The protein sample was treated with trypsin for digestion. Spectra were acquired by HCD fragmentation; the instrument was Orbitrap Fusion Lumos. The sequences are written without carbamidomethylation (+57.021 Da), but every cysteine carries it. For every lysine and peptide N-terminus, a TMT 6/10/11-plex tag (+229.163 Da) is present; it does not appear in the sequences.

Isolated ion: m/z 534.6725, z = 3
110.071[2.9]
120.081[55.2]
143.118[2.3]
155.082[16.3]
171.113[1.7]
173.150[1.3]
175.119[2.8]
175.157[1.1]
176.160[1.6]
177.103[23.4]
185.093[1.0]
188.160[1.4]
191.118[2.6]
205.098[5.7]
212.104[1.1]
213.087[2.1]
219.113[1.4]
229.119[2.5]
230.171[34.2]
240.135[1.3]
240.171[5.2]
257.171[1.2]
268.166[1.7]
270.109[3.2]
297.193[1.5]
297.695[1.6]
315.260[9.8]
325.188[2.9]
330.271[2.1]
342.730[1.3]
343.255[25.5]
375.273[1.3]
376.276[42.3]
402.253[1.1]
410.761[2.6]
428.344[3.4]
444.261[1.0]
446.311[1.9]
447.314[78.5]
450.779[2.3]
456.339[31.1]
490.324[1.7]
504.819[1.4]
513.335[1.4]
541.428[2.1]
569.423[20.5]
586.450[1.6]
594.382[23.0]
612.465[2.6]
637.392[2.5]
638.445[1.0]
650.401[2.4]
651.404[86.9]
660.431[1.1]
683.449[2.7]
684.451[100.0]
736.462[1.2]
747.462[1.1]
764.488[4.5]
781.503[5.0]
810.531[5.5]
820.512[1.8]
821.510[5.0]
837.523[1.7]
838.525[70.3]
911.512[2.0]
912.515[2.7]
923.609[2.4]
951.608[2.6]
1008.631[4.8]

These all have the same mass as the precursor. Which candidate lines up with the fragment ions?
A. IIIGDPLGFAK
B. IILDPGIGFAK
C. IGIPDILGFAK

IILDPGIGFAK, choice B. b and y ions that find a matching peak: 12 for A, 15 for B and 10 for C.

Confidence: 99%
Assignments:
684.451: b4
651.404: y4
447.314: y2
838.525: b6
120.081: F immonium
376.276: y1
230.171: tag ion
456.339: b2
343.255: b1
177.103: GF-CO internal
594.382: y3
569.423: b3
155.082: PG internal
315.260: a1
205.098: GF internal
810.531: a6
821.510: y6
781.503: b5
1008.631: b8
764.488: y5
428.344: a2
270.109: DPG internal
325.188: PGIG internal
191.118: FA-CO internal
951.608: b7
229.119: LD internal
923.609: a7
143.118: GI-CO internal
213.087: DP internal
541.428: a3
820.512: b6-H2O
268.166: PGI internal
171.113: GI internal
297.695: y3(2+)
219.113: FA internal
747.462: y5-NH3
185.093: DP-CO internal